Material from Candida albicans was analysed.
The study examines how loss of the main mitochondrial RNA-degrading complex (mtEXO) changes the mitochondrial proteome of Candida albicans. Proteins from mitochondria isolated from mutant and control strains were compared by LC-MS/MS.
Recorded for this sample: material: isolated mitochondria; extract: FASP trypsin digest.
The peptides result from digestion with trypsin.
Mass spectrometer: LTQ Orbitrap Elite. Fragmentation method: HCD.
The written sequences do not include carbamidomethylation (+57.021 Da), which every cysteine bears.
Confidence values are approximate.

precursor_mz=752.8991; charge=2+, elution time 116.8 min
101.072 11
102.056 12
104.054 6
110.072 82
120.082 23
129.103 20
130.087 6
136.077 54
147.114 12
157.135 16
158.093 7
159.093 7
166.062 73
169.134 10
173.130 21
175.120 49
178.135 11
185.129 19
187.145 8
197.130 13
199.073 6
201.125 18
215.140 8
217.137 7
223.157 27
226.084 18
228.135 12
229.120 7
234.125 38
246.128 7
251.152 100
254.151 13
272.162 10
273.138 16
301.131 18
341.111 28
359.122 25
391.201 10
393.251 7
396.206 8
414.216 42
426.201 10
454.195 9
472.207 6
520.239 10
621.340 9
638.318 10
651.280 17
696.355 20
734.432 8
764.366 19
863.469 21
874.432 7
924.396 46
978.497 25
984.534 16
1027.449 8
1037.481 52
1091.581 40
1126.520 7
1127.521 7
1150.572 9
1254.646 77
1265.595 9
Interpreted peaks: 251.152 (b_2), 110.072 (immonium H), 1254.646 (y_10), 136.077 (immonium Y), 175.120 (y_1), 414.216 (b_3), 1091.581 (y_9), 223.157 (a_2), 978.497 (y_8), 120.082 (immonium F), 863.469 (y_7), 696.355 (y_11++), 185.129 (internal LA), 301.131 (internal HY), 201.125 (internal ID-CO), 273.138 (internal HY-CO), 157.135 (internal LA-CO), 102.056 (immonium E), 621.340 (y_5), 734.432 (y_6), 396.206 (b_3-H2O), 158.093 (y_1-NH3), 229.120 (internal ID)
Best hit: IHYIDELALFDR
Assignment confidence: secure
Alternative assignments: none
Mods: none
Chemical formula: C70H105N17O20
Calculated monoisotopic mass: 1503.7722 Da
Error: +7.6 ppm
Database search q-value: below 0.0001